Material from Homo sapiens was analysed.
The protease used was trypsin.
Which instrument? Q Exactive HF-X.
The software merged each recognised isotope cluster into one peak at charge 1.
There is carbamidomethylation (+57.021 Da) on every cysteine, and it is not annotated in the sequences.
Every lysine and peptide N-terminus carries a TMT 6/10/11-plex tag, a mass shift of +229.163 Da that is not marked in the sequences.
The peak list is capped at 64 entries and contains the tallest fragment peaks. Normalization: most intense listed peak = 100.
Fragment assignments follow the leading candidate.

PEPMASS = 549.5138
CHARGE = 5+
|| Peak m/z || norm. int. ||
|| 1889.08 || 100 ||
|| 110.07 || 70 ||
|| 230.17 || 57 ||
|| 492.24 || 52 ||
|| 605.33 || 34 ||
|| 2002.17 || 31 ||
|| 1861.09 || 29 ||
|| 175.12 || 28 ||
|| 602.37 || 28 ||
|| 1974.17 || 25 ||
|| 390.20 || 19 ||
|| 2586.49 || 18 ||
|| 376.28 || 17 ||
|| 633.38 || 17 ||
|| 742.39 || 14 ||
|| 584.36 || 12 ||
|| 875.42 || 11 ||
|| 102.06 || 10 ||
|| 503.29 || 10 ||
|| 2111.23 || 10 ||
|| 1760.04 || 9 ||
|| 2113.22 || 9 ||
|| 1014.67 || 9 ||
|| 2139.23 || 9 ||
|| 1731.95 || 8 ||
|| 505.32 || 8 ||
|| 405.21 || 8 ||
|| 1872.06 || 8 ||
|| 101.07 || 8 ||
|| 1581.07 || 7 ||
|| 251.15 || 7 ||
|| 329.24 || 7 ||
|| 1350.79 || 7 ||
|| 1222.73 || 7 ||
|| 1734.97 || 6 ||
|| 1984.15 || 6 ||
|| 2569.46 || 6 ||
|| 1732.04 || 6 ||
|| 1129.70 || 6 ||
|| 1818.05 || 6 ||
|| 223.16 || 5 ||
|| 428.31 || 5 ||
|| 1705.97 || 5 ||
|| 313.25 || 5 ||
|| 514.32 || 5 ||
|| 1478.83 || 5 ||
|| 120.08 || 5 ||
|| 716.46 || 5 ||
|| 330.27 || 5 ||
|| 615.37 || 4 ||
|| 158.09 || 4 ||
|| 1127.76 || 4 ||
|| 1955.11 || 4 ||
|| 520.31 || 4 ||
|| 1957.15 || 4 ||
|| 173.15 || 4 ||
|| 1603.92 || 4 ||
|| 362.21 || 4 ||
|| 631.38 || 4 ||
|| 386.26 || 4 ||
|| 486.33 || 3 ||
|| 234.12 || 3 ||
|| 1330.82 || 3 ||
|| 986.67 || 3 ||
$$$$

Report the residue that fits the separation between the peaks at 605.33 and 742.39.
That is a gap of 137.06, so it matches histidine (H) (residue mass 137.06).

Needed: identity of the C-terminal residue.
Arginine (R).

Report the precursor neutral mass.
2742.533 Da [(m/z − 1.00728) × 5].

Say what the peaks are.
175.12	y1 +R
405.21	y3 +TE
492.24	y4 +S
605.33	y5 +L
742.39	y6 +H
1984.15	y13
2113.22	y14 +E
390.20	b1 +C
503.29	b2 +L
875.42	b5 +QED
1760.04	b9
1889.08	b10 +E
2002.17	b11 +L
2139.23	b12 +H
158.09	y1-NH3
1872.06	b10-NH3
362.21	a1
1732.04	a9
1861.09	a10
1974.17	a11
2111.23	a12
223.16	internal LH-CO
251.15	internal LH
101.07	Q immonium
102.06	E immonium
110.07	H immonium
230.17	intact tag

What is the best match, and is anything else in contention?
CLQEDVKKAELHLSTER
Assignment confidence: near certain, 99%

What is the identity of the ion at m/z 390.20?
At m/z 390.20: b1, corresponding to the first residue (C), charge 1+.

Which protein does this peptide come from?
HAUS augmin-like complex subunit 1 (HAUS1, Q96CS2), residues 156 to 172.

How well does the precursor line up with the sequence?
The deviation from the calculated m/z of 549.5134 is +0.7 ppm.